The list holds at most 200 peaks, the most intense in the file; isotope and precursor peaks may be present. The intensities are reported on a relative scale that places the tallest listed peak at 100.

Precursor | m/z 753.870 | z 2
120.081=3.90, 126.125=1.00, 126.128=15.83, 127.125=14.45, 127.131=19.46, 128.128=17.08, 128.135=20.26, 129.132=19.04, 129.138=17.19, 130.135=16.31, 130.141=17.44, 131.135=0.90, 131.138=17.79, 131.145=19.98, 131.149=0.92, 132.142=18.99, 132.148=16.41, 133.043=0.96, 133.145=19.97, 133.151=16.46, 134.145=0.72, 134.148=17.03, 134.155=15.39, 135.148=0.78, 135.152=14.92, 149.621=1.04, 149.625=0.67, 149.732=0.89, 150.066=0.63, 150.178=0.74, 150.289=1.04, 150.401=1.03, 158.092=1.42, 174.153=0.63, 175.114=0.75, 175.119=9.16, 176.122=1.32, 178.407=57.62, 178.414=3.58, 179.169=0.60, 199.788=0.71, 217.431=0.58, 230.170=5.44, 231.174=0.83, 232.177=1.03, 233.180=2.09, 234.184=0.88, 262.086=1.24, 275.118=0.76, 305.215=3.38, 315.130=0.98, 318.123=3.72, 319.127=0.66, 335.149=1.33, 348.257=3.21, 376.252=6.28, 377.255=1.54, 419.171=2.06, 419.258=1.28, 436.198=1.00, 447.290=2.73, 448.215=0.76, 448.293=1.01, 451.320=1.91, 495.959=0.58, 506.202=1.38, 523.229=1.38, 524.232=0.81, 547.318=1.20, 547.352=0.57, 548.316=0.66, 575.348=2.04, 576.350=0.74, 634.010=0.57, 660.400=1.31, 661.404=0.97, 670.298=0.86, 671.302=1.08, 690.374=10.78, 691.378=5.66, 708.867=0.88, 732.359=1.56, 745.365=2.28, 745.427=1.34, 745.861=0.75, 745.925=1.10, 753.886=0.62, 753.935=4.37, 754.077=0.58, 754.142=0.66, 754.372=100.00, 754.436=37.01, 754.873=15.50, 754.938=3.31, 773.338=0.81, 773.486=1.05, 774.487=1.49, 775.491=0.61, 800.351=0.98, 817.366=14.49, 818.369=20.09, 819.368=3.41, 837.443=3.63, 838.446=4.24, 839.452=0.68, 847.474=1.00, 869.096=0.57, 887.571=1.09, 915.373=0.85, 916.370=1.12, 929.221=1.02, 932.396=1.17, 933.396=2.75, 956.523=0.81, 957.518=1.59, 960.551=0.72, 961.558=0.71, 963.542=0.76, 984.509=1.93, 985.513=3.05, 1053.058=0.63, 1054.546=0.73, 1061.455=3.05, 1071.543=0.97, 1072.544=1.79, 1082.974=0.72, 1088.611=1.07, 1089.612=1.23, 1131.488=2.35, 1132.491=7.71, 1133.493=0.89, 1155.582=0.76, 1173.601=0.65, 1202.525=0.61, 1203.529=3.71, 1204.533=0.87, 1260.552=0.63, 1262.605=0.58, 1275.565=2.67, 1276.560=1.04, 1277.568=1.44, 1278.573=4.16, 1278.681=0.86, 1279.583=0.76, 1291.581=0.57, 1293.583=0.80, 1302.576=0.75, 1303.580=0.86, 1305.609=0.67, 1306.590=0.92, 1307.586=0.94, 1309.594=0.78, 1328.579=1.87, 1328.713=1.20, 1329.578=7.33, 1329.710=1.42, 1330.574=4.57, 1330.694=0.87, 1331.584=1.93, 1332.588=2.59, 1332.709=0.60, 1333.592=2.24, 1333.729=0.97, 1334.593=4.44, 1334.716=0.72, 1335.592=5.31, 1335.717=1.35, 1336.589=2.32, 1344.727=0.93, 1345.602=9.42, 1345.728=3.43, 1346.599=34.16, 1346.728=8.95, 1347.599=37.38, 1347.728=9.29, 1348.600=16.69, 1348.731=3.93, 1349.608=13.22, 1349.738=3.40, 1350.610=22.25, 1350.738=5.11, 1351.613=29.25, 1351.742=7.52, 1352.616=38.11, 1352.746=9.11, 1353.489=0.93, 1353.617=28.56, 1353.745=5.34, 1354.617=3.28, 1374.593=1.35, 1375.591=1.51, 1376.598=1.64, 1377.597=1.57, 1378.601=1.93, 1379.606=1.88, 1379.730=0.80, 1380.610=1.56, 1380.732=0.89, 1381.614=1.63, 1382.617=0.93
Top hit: [+304.2071]-AAQDFFSTC[+57.0215]R
P(correct): 99%
Calculated mass: 1505.7258 Da | Share of listed intensity explained: 37% | Bond coverage: 9 of 9 | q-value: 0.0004 | From protein: Uroporphyrinogen decarboxylase (UROD, P06132) | Residues: 51-60 | Residues whose order the peaks leave open: none
Marked peaks: 128.135: reporter ion, 131.145: reporter ion, 133.145: reporter ion, 127.131: reporter ion, 129.132: reporter ion, 132.142: reporter ion, 131.138: reporter ion, 130.141: reporter ion, 129.138: reporter ion, 128.128: reporter ion, 134.148: reporter ion, 133.151: reporter ion, 132.148: reporter ion, 130.135: reporter ion, 126.128: reporter ion, 134.155: reporter ion, 135.152: reporter ion, 817.366: y6, 127.125: reporter ion, 690.374: b4, 175.119: y1, 376.252: b1, 691.378: b4+i, 120.081: imm(F), 318.123: y2-17, 837.443: b5, 305.215: intact tag, 348.257: a1, 447.290: b2, 1131.488: y9, 419.171: y3-17, 575.348: b3, 984.509: b6, 377.255: b1+i, 158.092: y1-17, 523.229: y4, 506.202: y4-17, 335.149: y2, 176.122: y1+i, 932.396: y7, 448.293: b2+i, 436.198: y3, 126.125: reporter ion, 1071.543: b7, 133.043: imm(C(cam)), 131.149: reporter ion, 131.135: reporter ion, 670.298: y5, 915.373: y7-17, 524.232: y4+i, 135.148: reporter ion, 576.350: b3+i, 134.145: reporter ion, 319.127: y2-17+i, 547.352: a3

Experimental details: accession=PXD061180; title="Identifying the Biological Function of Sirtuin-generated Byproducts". Species of origin: Homo sapiens. HCT116 NP-40 lysates treated 30 min with 1 mM metabolite or water, heated 48-58 °C, soluble fraction pooled, SP3 trypsin/LysC digestion, TMTpro labelling, basic RP fractionation (12 fractions), nanoLC-MS/MS on Orbitrap Fusion Lumos, HCD MS2. Sample conditions: strain: HCT116; material: cell lysate; extract: soluble fraction after 48-58 °C heat gradient; multiplexed treatments: water control, O-acetyl-ADP-ribose, ADP-ribose, nicotinamide, NAD, AMP (1 mM each). Proteolysis was carried out with trypsin. Instrument used: Orbitrap Fusion Lumos. Fragmentation used: HCD.